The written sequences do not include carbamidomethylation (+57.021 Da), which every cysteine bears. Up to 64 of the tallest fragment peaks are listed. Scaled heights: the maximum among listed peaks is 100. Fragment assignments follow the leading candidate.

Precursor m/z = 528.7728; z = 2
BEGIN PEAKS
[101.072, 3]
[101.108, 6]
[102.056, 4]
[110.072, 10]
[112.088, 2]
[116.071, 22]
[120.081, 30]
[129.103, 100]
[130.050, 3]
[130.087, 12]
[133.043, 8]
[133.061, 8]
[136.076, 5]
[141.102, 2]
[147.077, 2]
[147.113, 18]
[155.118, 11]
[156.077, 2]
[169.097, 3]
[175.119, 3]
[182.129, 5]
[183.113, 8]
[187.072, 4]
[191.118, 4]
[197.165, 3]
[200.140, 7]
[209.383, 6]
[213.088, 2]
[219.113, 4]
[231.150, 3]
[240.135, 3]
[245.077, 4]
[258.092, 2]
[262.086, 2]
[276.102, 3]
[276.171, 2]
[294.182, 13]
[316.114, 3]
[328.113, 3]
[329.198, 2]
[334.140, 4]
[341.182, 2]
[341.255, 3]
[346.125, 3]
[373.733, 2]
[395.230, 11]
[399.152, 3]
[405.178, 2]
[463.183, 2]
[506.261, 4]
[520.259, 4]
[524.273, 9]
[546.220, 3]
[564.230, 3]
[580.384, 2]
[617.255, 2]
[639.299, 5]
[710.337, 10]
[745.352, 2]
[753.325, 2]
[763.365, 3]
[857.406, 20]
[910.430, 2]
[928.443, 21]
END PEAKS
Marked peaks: a1 101.108, immonium E 102.056, immonium F 120.081, y1-H2O 129.103, y1-NH3 130.087, y1 147.113, b2-H2O 182.129, b2-NH3 183.113, int(AD) 187.072, int(AF-CO) 191.118, b2 200.140, int(AF) 219.113, int(DE) 245.077, y2-H2O 276.171, y2 294.182, int(ADE) 316.114, int(DET-H2O) 328.113, b3-H2O 329.198, int(FAD) 334.140, int(DET) 346.125, y3 395.230, int(AFAD) 405.178, int(FADE) 463.183, y4-H2O 506.261, prec-NH3^2+ 520.259, y4 524.273, y5 639.299, y6 710.337, b7-H2O 745.352, b7 763.365, y7 857.406, b8 910.430, y8 928.443
Assignment: KAFADETFK, near certain
Chemical formula: C49H73N11O15
Theoretical neutral mass: 1055.5288 Da
Precursor mass error: +2.2 ppm
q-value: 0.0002
Measured neutral mass: 1055.531 Da
Residues the ladder does not order: none

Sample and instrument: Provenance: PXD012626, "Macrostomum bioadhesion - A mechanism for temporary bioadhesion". Sample species: Macrostomum lignano. Conditions of this sample: strain: DV1; material: tail tissue; extract: deglycosylated. The protease used was Lys-N. The spectra come from Q Exactive, and fragmentation was by HCD.